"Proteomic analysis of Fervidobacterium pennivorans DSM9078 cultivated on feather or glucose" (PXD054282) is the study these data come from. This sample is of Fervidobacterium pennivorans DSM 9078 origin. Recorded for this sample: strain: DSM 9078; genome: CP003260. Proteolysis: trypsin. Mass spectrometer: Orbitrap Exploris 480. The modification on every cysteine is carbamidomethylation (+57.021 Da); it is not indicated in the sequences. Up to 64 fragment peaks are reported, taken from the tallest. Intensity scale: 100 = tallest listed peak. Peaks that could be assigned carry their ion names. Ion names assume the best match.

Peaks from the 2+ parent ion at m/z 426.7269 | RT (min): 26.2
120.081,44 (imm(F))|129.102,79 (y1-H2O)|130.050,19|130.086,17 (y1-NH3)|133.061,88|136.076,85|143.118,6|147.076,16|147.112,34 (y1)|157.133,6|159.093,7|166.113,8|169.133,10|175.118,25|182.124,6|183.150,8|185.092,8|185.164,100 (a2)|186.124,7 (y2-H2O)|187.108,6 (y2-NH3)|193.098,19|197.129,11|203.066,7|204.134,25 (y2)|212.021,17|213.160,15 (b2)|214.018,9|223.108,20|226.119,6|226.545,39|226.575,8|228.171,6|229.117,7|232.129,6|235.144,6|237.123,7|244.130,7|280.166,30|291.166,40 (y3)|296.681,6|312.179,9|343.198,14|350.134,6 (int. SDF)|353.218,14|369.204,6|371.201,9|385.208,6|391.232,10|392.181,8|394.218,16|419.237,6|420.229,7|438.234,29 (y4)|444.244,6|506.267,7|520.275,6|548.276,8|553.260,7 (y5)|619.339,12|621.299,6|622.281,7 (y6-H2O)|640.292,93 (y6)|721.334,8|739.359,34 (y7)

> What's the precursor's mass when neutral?
851.439 Da, obtained as 2 × (m/z − 1.00728).

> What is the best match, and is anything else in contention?
- IVSDFSGK 99%

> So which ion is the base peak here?
The ion at m/z 185.164 is a2, corresponding to the first 2 residues (IV), charge 1+, minus CO.

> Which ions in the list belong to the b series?
b2.

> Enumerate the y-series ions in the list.
y1, y2, y3, y4, y5, y6 and y7.